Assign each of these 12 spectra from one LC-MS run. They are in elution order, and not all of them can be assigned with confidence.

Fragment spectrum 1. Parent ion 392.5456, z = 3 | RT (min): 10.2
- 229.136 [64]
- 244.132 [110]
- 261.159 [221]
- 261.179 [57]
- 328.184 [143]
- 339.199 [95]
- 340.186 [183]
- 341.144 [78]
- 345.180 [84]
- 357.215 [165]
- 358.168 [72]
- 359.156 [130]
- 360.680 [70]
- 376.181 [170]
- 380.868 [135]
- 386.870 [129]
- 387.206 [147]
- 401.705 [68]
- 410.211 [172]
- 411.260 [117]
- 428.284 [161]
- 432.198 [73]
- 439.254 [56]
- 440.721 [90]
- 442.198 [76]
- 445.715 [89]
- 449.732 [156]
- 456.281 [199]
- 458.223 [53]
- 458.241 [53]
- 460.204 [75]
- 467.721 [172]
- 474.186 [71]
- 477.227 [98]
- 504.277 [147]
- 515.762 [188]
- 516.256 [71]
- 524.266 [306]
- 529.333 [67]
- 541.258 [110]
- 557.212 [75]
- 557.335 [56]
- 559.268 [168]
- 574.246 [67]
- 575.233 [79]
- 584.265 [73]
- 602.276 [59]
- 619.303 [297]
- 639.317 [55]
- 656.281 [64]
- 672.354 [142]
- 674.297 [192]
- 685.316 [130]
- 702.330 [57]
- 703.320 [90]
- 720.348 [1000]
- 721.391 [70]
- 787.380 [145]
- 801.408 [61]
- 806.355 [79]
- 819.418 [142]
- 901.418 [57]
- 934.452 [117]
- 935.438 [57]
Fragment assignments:
ion	m/z
y6	720.348
y9 2+	524.266
y5	619.303
y2	261.159
b4	456.281
y9-NH3 2+	515.762
b3-NH3	340.186
y7 2+	410.211
y8 2+	467.721
y3	376.181
b3	357.215
a4	428.284
b8-NH3 2+	449.732
parent-NH3 3+ 13C	387.206
y4	504.277
int(LDV)	328.184
b6	672.354
y7	819.418
y3-NH3	359.156
parent-NH3 3+	386.870
y8	934.452
y2-NH3	244.132
b3-H2O	339.199
y6-NH3	703.320
int(TDKD)	460.204
y3-H2O	358.168
y6 2+	360.680
y7-NH3 2+	401.705
a5	529.333
y7-H2O	801.408
y5-NH3	602.276
y6-H2O	702.330
b4-NH3	439.254
b5	557.335
b8 2+	458.241
Rank 1: KLDVTDKDNK (prob. 0.99)
Calculated mass: 1174.6194 Da; Precursor mass error: -3.7 ppm

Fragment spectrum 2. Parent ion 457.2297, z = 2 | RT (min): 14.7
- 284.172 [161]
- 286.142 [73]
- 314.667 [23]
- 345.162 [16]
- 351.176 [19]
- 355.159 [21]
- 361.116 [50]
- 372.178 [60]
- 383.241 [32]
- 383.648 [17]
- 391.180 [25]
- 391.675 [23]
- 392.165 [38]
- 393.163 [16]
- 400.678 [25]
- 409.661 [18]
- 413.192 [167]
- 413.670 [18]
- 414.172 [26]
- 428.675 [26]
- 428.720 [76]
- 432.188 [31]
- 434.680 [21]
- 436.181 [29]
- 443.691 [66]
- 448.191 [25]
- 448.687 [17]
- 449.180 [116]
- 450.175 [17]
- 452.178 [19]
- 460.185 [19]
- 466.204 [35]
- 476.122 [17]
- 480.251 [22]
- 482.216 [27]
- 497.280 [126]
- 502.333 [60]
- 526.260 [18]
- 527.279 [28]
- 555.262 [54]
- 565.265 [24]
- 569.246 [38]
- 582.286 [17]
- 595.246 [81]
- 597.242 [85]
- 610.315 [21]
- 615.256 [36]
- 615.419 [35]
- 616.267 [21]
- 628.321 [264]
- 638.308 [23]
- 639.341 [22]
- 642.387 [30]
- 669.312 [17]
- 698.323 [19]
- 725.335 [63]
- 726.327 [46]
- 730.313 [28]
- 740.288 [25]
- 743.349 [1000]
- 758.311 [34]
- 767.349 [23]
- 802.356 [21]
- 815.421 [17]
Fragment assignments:
ion	m/z
y6	743.349
y5	628.321
y2	284.172
y4	497.280
y7 2+	428.720
b3	286.142
y6-H2O	725.335
y6 2+	372.178
int(DMN)	361.116
y6-NH3	726.327
y3	383.241
int(MNVH)	482.216
b7	767.349
y5 2+	314.667
y4-NH3	480.251
int(NVH)	351.176
int(DMNV)	460.185
Rank 1: GLDMNVHK (prob. 0.99)
Calculated mass: 912.4487 Da; Precursor mass error: -4.3 ppm

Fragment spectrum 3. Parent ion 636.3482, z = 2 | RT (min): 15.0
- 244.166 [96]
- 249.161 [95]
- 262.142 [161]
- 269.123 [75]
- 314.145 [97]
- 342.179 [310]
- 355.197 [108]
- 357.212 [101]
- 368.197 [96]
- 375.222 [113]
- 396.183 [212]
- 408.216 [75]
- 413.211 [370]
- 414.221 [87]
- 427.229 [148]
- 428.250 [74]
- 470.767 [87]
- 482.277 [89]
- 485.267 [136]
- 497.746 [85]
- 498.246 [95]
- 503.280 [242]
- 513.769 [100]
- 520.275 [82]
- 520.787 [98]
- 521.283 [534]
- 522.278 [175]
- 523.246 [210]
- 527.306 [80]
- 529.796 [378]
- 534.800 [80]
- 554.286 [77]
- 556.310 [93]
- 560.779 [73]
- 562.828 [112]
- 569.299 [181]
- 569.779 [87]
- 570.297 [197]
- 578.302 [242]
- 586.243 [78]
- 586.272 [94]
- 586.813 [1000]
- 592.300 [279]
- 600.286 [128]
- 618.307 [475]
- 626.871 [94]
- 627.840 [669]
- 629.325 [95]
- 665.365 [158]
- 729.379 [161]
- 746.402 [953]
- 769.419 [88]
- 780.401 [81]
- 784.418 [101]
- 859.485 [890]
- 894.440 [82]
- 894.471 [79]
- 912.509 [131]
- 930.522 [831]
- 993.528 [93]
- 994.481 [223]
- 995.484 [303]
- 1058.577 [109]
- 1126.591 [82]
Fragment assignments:
ion	m/z
y10 2+	586.813
y6	746.402
y7	859.485
y8	930.522
parent-NH3 2+	627.840
y9-NH3 2+	521.283
y5	618.307
y9 2+	529.796
b4	413.211
b3	342.179
y4	503.280
y10-NH3 2+	578.302
b4-NH3	396.183
y2	262.142
y6-NH3	729.379
int(NQAI)	427.229
y4-H2O	485.267
y8-H2O	912.509
y3	375.222
y9	1058.577
y3-H2O	357.212
y9-H2O 2+	520.787
int(NQA)	314.145
b9-NH3	993.528
b7	769.419
b10-H2O 2+	554.286
int(AIKD)	428.250
Rank 1: VNQAIKDQLDK (prob. 0.99)
Calculated mass: 1270.6881 Da; Precursor mass error: -4.9 ppm

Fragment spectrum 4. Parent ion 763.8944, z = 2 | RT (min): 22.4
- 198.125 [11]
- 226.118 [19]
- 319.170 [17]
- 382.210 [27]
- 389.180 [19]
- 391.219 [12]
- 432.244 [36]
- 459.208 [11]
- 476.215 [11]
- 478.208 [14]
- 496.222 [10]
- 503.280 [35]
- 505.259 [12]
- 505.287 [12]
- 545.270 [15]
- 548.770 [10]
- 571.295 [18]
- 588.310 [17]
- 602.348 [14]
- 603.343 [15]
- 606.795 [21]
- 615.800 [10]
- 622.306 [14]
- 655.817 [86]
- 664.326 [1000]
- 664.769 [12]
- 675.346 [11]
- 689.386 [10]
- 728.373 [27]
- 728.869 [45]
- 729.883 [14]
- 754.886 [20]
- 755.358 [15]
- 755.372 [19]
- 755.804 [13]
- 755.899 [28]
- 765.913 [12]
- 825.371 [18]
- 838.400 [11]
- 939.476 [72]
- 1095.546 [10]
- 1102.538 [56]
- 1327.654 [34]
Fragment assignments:
ion	m/z
y12 2+	664.326
y12-NH3 2+	655.817
y9	939.476
y10	1102.538
y13 2+ 13C	728.869
y4	432.244
y5	503.280
y12	1327.654
y13 2+	728.373
y11-H2O 2+	606.795
parent-H2O 2+	754.886
int(PQ)	226.118
int(PQY)	389.180
parent-NH3 2+	755.372
b5	588.310
y6	602.348
b7	838.400
int(PQYS)	476.215
b6	675.346
int(PQ-CO)	198.125
y11 2+	615.800
y7	689.386
b10	1095.546
Rank 1: AKPQYSYSVALDGK (prob. 0.99)
Calculated mass: 1525.7777 Da; Precursor mass error: -2.2 ppm

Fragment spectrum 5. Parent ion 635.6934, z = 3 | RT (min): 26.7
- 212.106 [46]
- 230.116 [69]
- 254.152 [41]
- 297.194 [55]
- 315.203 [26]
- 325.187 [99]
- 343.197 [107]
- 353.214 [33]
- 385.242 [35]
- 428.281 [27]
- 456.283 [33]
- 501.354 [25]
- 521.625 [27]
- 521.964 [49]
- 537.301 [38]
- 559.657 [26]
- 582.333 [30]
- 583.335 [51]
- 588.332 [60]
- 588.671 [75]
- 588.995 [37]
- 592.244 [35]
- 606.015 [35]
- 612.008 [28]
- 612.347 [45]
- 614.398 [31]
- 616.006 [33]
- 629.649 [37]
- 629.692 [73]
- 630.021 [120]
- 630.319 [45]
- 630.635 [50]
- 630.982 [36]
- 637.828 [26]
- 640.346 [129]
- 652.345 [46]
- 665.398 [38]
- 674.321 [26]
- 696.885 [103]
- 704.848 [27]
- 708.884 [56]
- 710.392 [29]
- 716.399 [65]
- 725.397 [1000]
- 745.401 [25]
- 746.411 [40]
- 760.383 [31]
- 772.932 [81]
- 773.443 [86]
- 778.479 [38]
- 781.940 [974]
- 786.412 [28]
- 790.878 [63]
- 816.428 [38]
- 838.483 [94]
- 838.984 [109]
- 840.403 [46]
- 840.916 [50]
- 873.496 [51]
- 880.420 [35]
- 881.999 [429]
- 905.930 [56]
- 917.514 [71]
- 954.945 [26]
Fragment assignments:
ion	m/z
y13 2+	725.397
y14 2+	781.940
parent-NH3 3+	630.021
y15 2+ 13C	838.984
b3	343.197
b3-H2O	325.187
y15 2+	838.483
y14-H2O 2+	772.932
parent-H2O 3+	629.692
b2	230.116
y13-H2O 2+	716.399
b2-H2O	212.106
b4	456.283
a3	315.203
Rank 1: QTLIDTKKPFITLSGDK (prob. 0.60); alternatively none of these (prob. 0.40)

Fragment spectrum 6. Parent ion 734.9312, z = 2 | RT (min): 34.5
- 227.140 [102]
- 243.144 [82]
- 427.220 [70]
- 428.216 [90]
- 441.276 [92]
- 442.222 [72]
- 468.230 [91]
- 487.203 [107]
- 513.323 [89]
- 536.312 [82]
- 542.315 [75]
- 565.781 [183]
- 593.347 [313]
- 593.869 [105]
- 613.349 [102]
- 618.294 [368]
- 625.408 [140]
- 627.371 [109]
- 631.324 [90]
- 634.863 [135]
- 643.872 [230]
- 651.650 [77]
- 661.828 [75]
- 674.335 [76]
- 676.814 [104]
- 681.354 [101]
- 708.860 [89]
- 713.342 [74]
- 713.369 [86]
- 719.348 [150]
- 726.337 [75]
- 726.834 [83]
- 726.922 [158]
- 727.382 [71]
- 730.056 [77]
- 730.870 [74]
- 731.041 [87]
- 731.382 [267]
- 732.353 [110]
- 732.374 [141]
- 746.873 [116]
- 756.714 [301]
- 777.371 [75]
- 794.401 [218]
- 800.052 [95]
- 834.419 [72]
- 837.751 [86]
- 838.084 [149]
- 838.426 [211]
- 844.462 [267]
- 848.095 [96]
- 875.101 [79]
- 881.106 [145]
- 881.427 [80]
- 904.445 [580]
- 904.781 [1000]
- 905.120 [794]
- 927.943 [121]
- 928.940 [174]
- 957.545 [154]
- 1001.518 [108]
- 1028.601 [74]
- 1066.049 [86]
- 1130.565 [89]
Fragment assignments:
ion	m/z
y7	618.294
y8	731.382
y9	844.462
y10	957.545
b6	625.408
b4	441.276
y8-H2O	713.369
b2	243.144
y11	1028.601
Rank 1: KNVVAIILGGGQGSR (prob. 0.90)
Calculated mass: 1467.8522 Da; Precursor mass error: -2.9 ppm

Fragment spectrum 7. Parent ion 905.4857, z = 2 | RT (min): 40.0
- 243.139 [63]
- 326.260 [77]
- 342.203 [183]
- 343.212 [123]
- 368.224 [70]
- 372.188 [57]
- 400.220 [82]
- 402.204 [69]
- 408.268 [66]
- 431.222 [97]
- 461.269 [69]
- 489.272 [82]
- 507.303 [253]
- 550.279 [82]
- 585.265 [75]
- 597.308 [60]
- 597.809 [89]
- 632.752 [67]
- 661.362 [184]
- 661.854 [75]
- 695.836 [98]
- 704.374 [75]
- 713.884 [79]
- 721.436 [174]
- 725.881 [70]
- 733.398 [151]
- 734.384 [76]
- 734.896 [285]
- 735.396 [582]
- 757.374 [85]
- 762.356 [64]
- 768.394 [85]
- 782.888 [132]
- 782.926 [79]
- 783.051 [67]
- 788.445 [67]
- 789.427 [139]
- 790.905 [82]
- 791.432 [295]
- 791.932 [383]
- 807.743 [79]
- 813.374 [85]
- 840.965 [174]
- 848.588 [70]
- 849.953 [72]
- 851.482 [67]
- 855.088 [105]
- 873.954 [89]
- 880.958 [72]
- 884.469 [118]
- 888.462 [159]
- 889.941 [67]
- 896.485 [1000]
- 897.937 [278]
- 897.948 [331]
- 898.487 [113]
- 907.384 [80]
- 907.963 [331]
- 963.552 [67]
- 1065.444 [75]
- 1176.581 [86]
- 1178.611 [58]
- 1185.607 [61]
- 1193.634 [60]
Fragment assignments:
ion	m/z
parent-H2O 2+	896.485
y13 2+ 13C	791.932
y13 2+	791.432
y12 2+	734.896
y4	507.303
y11 2+	661.362
b3	342.203
y6	721.436
y14 2+	840.965
y3-NH3	343.212
y10-NH3	1176.581
b4	489.272
y13-NH3 2+	782.926
b12 2+	725.881
y8	963.552
y10 2+	597.308
y10	1193.634
Rank 1: EVIFKDDLETIFGKR (prob. 0.99)
Calculated mass: 1808.9672 Da; Precursor mass error: -5.7 ppm

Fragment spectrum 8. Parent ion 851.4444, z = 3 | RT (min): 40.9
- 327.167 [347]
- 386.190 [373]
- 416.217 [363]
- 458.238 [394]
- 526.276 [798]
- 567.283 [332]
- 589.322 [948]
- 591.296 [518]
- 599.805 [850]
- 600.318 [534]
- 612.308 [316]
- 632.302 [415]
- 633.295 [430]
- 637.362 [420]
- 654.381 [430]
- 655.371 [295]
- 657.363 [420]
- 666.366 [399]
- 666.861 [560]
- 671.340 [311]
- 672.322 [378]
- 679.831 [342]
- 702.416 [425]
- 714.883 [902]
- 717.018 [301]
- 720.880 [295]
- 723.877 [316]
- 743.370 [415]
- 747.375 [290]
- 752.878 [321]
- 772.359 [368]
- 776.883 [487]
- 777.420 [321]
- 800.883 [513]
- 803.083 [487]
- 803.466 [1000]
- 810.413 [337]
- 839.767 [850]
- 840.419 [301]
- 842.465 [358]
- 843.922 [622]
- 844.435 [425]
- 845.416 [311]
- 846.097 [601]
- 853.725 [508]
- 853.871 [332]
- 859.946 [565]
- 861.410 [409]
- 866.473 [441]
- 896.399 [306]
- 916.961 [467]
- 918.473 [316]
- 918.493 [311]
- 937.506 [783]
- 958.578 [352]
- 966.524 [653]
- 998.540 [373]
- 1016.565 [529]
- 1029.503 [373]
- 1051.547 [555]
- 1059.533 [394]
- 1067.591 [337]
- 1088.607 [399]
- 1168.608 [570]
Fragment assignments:
ion	m/z
y7	803.466
y5	589.322
b12 2+	599.805
b11 2+	526.276
b10	937.506
y8	966.524
y14 2+	843.922
y10	1168.608
b11	1051.547
b12-NH3 2+	591.296
b17-H2O 2+	916.961
b9	866.473
y6	702.416
b14 2+	743.370
y9	1067.591
Rank 1: KAVGAPENVANFWTTYTLQNTVK (prob. 0.90)
Calculated mass: 2551.3071 Da; Precursor mass error: +1.7 ppm

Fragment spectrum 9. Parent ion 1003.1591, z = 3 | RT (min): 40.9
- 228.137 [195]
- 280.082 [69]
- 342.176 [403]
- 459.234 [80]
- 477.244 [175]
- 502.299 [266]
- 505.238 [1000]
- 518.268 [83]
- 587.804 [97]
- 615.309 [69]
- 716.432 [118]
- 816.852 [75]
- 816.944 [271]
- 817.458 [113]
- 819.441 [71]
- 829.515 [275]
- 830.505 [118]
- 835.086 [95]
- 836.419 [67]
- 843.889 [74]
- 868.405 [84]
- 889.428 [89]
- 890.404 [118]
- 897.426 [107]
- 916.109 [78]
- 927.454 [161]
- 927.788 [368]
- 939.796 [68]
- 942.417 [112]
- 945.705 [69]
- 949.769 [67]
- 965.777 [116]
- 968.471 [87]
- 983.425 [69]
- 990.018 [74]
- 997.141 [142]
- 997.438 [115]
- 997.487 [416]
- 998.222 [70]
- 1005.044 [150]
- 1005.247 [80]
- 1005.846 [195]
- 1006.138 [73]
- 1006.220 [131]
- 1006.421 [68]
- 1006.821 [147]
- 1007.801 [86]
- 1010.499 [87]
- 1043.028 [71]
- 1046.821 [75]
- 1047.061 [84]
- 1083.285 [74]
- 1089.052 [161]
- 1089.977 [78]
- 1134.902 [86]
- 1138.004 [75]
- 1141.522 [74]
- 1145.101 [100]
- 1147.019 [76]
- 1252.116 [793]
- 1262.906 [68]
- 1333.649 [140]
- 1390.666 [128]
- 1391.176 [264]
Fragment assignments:
ion	m/z
b4	505.238
y23 2+	1252.116
parent-NH3 3+	997.487
b3	342.176
y25 3+ 13C	927.788
y8	829.515
y15 2+	816.944
y5	502.299
y25 2+ 13C	1391.176
b2	228.137
a4	477.244
y25 3+	927.454
y20 2+	1089.052
parent-H2O 3+	997.141
y24 2+	1333.649
y25 2+	1390.666
y7	716.432
b15 2+	890.404
y24 3+	889.428
b19 2+	1089.977
b14 2+	816.852
b20-NH3 2+	1138.004
b17 2+	983.425
Rank 1: NINYPNDSEDNVKEFADNVITIGAINK (prob. 0.90)
Calculated mass: 3006.4571 Da; Precursor mass error: -0.5 ppm

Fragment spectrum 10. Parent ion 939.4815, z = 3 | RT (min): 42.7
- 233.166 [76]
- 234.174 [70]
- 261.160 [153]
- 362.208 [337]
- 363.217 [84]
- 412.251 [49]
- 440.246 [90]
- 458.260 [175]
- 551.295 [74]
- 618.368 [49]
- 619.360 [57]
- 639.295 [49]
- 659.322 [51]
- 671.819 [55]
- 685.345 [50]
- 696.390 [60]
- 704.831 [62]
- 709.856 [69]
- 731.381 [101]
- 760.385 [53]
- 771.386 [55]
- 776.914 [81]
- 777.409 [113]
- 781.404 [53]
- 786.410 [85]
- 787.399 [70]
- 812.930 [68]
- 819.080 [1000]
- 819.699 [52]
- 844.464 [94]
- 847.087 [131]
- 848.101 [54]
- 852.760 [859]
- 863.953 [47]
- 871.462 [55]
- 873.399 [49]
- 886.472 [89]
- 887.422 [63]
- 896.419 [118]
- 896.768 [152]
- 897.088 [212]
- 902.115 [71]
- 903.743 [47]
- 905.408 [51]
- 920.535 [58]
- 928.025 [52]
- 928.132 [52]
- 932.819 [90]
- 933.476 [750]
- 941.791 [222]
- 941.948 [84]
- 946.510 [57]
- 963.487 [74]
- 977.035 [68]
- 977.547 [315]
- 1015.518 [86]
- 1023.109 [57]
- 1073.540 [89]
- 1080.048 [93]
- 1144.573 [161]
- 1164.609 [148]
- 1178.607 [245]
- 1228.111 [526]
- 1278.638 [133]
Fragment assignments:
ion	m/z
y22 3+	819.080
y23 3+	852.760
parent-H2O 3+	933.476
y22 2+	1228.111
b3	362.208
b2	261.160
b23 2+	1278.638
y14 2+ 13C	777.409
y19 2+	1080.048
y18 2+	1015.518
y14 2+	776.914
a2	233.166
b7	787.399
Rank 1: IFTPAQEMQFAGHPIIGTSWVLMNK (prob. 0.90)
Calculated mass: 2815.4190 Da; Precursor mass error: +1.3 ppm

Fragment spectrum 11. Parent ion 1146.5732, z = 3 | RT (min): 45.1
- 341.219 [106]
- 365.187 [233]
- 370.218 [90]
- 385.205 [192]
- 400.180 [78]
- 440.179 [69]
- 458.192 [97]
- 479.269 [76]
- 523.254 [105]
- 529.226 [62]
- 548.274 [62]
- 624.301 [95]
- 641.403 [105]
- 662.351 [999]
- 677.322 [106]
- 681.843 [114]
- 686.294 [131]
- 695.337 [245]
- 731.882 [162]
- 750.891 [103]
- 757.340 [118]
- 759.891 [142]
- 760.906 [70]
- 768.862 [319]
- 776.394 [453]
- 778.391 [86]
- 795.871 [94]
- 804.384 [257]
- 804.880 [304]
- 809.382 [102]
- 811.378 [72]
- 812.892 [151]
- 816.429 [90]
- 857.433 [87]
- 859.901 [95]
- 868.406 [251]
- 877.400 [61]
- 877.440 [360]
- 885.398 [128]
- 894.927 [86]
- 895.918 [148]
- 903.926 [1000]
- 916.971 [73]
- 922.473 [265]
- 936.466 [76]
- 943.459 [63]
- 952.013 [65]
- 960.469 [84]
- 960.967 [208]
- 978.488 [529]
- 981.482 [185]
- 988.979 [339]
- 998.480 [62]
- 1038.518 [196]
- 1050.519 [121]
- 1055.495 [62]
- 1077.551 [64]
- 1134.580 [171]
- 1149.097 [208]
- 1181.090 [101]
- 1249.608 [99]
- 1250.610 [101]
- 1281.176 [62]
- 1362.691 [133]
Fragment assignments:
ion	m/z
y6	662.351
y9	978.488
y7	776.394
y8	877.440
b8	922.473
b6	695.337
y3	365.187
int(GVLD)	385.205
y11	1134.580
y15 2+	759.891
y13	1362.691
b9	1050.519
y13 2+	681.843
b6-H2O	677.322
int(ALGV)	341.219
b4	523.254
y15-H2O 2+	750.891
b7	809.382
y12 13C	1250.610
y12	1249.608
b5	624.301
y16 2+	816.429
y9-H2O	960.469
int(EAQA)	400.180
y10	1077.551
y5-NH3	548.274
Rank 1: FFIDTANLQDIEEAQALGVLDGVTTNPSLM[Oxidation]AK (prob. 0.99)
Calculated mass: 3436.7072 Da; Precursor mass error: -2.7 ppm

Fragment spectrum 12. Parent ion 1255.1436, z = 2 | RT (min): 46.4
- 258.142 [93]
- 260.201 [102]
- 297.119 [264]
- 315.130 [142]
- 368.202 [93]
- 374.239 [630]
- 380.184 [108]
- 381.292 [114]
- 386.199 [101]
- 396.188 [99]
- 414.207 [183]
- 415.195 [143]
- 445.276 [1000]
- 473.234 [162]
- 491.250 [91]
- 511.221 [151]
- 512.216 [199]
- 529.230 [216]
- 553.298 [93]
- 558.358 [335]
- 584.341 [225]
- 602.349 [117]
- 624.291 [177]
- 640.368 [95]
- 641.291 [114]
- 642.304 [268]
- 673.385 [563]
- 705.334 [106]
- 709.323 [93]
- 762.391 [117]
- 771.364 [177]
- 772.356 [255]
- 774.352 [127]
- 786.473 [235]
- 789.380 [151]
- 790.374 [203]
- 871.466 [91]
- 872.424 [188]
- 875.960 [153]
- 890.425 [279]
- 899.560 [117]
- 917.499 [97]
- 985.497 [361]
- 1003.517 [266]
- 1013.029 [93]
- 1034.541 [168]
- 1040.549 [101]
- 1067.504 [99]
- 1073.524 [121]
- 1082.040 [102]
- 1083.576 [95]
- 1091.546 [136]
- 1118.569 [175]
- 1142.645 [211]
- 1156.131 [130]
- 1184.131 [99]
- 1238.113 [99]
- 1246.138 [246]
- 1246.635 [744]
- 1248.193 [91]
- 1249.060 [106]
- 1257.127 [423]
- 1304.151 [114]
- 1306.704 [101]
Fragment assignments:
ion	m/z
y4	445.276
parent-NH3 2+	1246.635
y3	374.239
y6	673.385
b9-H2O	985.497
y5	558.358
b8	890.425
b6	642.304
b9	1003.517
b3-H2O	297.119
b7-NH3	772.356
parent-H2O 2+	1246.138
y7	786.473
b5	529.230
y10	1142.645
b8-H2O	872.424
b6-H2O	624.291
b7-H2O	771.364
b5-H2O	511.221
b7	789.380
b3	315.130
b10-NH3	1073.524
y8	899.560
b4-H2O	396.188
y2-NH3	258.142
Rank 1: EANVDLFTLSNYENLLDLAVQK (prob. 0.99)
Calculated mass: 2508.2748 Da; Precursor mass error: -0.9 ppm

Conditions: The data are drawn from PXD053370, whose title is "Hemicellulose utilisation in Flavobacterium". The sample is from Flavobacterium sp. F52. Conditions of this sample: strain: DSM2064 (UW101); material: whole cells; medium: minimal A medium with xyloglucan. For digestion, trypsin was used. Source instrument: Orbitrap Fusion.